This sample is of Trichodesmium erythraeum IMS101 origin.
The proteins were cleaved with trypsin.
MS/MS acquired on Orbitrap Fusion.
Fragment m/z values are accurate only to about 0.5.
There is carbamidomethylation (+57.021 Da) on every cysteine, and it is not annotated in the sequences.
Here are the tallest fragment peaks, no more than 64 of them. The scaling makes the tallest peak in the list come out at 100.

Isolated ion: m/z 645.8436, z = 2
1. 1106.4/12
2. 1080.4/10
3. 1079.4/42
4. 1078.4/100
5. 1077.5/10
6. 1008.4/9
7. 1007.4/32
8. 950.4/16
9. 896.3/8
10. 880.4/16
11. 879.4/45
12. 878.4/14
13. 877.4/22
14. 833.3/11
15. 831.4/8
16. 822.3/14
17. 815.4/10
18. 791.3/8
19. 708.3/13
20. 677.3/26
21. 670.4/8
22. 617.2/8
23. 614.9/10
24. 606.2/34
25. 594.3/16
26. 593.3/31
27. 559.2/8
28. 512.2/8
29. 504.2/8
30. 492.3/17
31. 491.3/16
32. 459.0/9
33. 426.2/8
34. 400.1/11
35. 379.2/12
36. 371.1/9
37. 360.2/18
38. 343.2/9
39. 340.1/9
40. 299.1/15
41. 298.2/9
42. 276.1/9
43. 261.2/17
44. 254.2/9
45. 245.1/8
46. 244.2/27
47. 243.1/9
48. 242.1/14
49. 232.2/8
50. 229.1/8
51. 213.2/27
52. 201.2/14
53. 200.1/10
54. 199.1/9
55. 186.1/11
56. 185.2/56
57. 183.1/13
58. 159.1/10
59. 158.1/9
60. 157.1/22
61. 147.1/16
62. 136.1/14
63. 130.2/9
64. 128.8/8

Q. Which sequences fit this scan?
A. IVAGAGNDTIFGR
P(correct): 99%

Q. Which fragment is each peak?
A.
y11 1078.4
a2 185.2
y8 879.4
y11 M+1 1079.4
y10 1007.4
y5 593.3
b2 213.2
y1-H2O 157.1
y4 492.3
y8 M+1 880.4
y9 950.4
y5 M+1 594.3
y7 822.3
y6 708.3
y3 379.2
y10 M+1 1008.4
y10++ 504.2
a8 670.4
y2 232.2

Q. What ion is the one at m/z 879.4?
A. m/z 879.4 is due to y8, that is, the last 8 residues (GNDTIFGR), charge 1+.

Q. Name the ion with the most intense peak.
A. Assignment for m/z 1078.4: y11, i.e. the last 11 residues (AGAGNDTIFGR), charge 1+.

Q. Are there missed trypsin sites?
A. The peptide contains none.